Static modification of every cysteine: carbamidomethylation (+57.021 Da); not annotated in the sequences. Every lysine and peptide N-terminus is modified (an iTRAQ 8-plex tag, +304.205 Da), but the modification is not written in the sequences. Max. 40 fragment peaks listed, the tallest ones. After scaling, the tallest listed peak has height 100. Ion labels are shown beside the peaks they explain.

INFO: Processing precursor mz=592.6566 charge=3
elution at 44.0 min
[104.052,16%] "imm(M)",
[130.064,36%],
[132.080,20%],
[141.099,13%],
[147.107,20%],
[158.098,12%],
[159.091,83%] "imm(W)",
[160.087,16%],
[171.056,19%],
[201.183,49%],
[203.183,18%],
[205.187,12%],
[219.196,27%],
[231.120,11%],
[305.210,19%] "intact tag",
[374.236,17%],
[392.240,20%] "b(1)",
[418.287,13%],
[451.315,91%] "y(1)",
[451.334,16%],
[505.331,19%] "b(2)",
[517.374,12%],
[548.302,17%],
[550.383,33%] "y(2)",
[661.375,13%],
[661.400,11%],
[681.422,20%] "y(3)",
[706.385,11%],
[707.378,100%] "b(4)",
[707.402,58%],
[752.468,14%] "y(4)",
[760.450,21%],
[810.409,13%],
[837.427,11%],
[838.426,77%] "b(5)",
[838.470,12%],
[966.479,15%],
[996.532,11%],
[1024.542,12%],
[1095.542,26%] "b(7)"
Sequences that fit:
* SISDMWAMVK (99%)
Mods: only the fixed ones
Formula: C65[13C]14H130N18[15N]2O21S2
Theoretical neutral mass: 1774.9571 Da
Bond coverage: 8 of 9
Source protein: Nuclear pore complex protein Nup93 (Nup93, Q8BJ71)
Protein positions: 219-228
Species: Mus musculus
Precursor neutral mass: 1774.948 Da
Order not shown by the fragments: S3-D4

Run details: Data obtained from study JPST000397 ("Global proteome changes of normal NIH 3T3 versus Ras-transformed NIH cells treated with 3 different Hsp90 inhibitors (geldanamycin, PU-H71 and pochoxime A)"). Sample from Mus musculus. Conditions of this sample: material: cultured fibroblast cells; time: 24 h treatment; medium: DMEM with 10% fetal bovine serum; mixed in run: normal NIH-3T3 and Ras-transformed NIH-3T3 cells treated with vehicle (DMSO), geldanamycin, PU-H71 or pochoxime A. The proteins had been digested by trypsin. Instrument: TripleTOF 5600.